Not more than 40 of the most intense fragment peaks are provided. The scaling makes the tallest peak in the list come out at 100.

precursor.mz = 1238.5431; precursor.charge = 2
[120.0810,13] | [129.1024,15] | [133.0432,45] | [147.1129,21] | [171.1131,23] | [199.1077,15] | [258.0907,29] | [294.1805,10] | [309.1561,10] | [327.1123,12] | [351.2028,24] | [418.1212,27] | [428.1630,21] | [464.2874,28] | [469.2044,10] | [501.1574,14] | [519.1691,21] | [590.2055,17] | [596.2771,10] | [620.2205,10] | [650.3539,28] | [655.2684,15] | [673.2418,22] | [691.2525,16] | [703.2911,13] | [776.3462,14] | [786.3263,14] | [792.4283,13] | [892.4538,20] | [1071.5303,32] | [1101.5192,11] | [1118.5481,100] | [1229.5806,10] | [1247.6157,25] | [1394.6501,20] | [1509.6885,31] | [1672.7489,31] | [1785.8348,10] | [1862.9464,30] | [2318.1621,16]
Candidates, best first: {"TPC[Carbamidomethyl]C[Carbamidomethyl]TALYDFEPENQGELGFK": "confident, 99%"}
PTMs: carbamidomethylation on C3 and carbamidomethylation on C4 | Elemental formula: C108H158N26O37S2 | Calculated monoisotopic mass: 2475.0723 Da | Mass error: -0.2 ppm | Intensity explained: 78% | Backbone bonds with an ion: 14 of 20 | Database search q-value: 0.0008 | Measured neutral mass: 2475.072 Da | Residues whose order the peaks leave open: T1-P2, F10-E11, P12-E13, N14-Q15, G16-E17
Ion assignments:
[120.0810,13] (F immonium) | [129.1024,15] (y1-H2O) | [133.0432,45] (C(cam) immonium) | [147.1129,21] (y1) | [171.1131,23] (a2) | [199.1077,15] (b2) | [258.0907,29] (int. PC[Carbamidomethyl]) | [294.1805,10] (y2) | [309.1561,10] (n/a) | [327.1123,12] (n/a) | [351.2028,24] (y3) | [418.1212,27] (int. PC[Carbamidomethyl]C[Carbamidomethyl]) | [428.1630,21] (n/a) | [464.2874,28] (y4) | [469.2044,10] (int. PENQ) | [501.1574,14] (b4-H2O) | [519.1691,21] (b4) | [590.2055,17] (int. PC[Carbamidomethyl]C[Carbamidomethyl]TA) | [596.2771,10] (n/a) | [620.2205,10] (b5) | [650.3539,28] (y6) | [655.2684,15] (int. PENQGE) | [673.2418,22] (b6-H2O) | [691.2525,16] (b6) | [703.2911,13] (int. PC[Carbamidomethyl]C[Carbamidomethyl]TAL) | [776.3462,14] (n/a) | [786.3263,14] (b7-H2O) | [792.4283,13] (n/a) | [892.4538,20] (y8) | [1071.5303,32] (n/a) | [1101.5192,11] (y10-NH3) | [1118.5481,100] (y10) | [1229.5806,10] (y11-H2O) | [1247.6157,25] (n/a) | [1394.6501,20] (y12) | [1509.6885,31] (y13) | [1672.7489,31] (y14) | [1785.8348,10] (y15) | [1862.9464,30] (n/a) | [2318.1621,16] (n/a)

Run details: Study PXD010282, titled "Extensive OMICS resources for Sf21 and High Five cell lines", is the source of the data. The study's record names Spodoptera frugiperda and Trichoplusia ni. Conditions of this sample: strain: Sf21; material: cells; extract: tryptic peptides, high pH reversed-phase prefractionated; method: MaxQuant Andromeda peak list, HCD FTMS. Digestion protease: trypsin. Fragments with a clear isotope pattern were recalculated as singly charged ions.